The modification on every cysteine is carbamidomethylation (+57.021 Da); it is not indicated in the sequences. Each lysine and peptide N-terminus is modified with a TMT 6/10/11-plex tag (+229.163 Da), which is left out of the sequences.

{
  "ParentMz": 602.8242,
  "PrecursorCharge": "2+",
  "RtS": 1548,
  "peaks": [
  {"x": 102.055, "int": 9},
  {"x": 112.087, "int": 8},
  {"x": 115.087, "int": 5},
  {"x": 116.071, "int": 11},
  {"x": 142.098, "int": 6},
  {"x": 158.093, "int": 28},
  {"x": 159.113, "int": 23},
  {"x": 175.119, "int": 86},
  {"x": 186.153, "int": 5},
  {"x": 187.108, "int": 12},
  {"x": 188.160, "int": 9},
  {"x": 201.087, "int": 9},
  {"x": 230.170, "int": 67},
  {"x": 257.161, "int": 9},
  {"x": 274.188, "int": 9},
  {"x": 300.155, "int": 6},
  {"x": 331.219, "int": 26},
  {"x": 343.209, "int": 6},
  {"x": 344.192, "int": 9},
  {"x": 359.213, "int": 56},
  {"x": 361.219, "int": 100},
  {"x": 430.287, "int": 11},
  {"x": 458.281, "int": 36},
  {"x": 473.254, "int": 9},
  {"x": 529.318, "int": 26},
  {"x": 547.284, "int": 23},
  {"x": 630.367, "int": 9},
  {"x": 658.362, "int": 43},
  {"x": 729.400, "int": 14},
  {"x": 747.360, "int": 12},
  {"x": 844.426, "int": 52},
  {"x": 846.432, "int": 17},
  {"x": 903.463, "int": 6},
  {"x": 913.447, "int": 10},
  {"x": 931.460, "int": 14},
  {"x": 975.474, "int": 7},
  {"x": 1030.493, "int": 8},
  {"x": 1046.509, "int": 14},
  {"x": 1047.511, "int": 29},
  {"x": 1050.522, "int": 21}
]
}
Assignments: y1 (175.119), y2 (274.188), y3 (361.219), y5 (547.284), y7 (747.360), y8 (846.432), b1 (359.213), b2 (458.281), b3 (529.318), b4 (658.362), b5 (729.400), b6 (844.426), b7 (931.460), y1-NH3 (158.093), y2-NH3 (257.161), y3-H2O (343.209), y3-NH3 (344.192), b7-H2O (913.447), a1 (331.219), a2 (430.287), a4 (630.367), a7 (903.463), int(SV-CO) (159.113), int(SV) (187.108), int(AE) (201.087), int(VAE) (300.155), imm E (102.055), imm R-NH3 (112.087), whole tag (230.170)
Candidate peptides:
#1 EVAEADSVR	99%
PTMs: only the fixed ones | Theoretical neutral mass: 1203.6298 Da | Share of listed intensity explained: 85% | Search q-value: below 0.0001 | Species: Mus musculus | Observed mass: 1203.634 Da

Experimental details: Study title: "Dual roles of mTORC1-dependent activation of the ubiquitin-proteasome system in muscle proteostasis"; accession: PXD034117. The sample originates from Mus musculus. Conditions of this sample: material: skeletal muscle. Peptides were generated by digestion with trypsin. Spectrometer: Q Exactive HF.